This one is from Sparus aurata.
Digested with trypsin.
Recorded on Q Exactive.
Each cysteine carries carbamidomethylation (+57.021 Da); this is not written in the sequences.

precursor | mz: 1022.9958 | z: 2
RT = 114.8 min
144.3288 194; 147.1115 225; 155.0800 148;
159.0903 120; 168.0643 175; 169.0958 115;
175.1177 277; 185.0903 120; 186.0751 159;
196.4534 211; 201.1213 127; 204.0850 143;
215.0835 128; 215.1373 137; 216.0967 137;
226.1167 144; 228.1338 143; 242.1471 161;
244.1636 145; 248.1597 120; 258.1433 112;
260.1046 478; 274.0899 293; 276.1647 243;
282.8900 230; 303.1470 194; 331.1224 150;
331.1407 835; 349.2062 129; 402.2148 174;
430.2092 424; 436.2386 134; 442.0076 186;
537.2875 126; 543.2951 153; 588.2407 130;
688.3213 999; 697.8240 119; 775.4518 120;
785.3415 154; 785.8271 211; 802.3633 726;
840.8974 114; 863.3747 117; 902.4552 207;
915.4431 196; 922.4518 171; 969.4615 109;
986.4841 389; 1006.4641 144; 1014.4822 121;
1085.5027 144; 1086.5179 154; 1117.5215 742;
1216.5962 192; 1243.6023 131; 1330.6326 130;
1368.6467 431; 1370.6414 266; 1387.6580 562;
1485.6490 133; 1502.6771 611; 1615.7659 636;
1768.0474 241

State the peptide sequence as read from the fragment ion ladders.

The precursor ion at m/z 1022.9958 carries charge 2+, so its neutral mass is 2043.977 Da.

Here is the y series, read from the C-terminus and starting from water plus a proton (19.018):
y1 175.1177: +156.0999 = R
y2 276.1647: +101.0470 = T
y ion 688.3213: +412.1566 = an unresolved gap
y ion 802.3633: +114.0420 = N
y ion 915.4431: +113.0798 = L/I
y ion 986.4841: +71.0410 = A
y ion 1117.5215: +131.0374 = M
y ion 1216.5962: +99.0747 = V
y ion 1330.6326: +114.0364 = N
y ion 1387.6580: +57.0254 = G
y ion 1502.6771: +115.0191 = D
y ion 1615.7659: +113.0888 = L/I
Final y -> MH+: 429.22 = an unresolved gap

The b ions, taken from the N-terminus, build up from a proton (1.007):
b ion 260.1046: +259.0973 = maybe C(+57.02) + V, or M + Q; order not shown
b ion 331.1407: +71.0361 = A
b ion 430.2092: +99.0685 = V
b ion 543.2951: +113.0859 = L/I
b ion 1243.6023: +700.3072 = an unresolved gap

Together the steps give <259.0973>AVLDGNVMALN<412.1566>TR, with each open stretch written as its mass. Each L may be isoleucine.

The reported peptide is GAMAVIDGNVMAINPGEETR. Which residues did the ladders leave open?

259.0973 Da is GAM, whose residues add up to 259.099.
412.1566 Da is PGEE, whose residues add up to 412.159.
Calculated mass 2043.972 Da; observed 2043.977 Da.

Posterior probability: 99%
Ions assigned: 155.08 PG internal, 175.12 y1, 228.13 IN internal, 260.10 b3, 276.16 y2, 303.15 a4, 331.14 b4, 402.21 a5, 430.21 b5, 543.30 b6, 688.32 y6, 785.34 y7-NH3, 802.36 y7, 915.44 y8, 969.46 y9-NH3, 986.48 y9, 1014.48 precursor-NH3(2+), 1117.52 y10, 1216.60 y11, 1243.60 b13, 1330.63 y12, 1387.66 y13, 1485.65 y14-NH3, 1502.68 y14, 1615.77 y15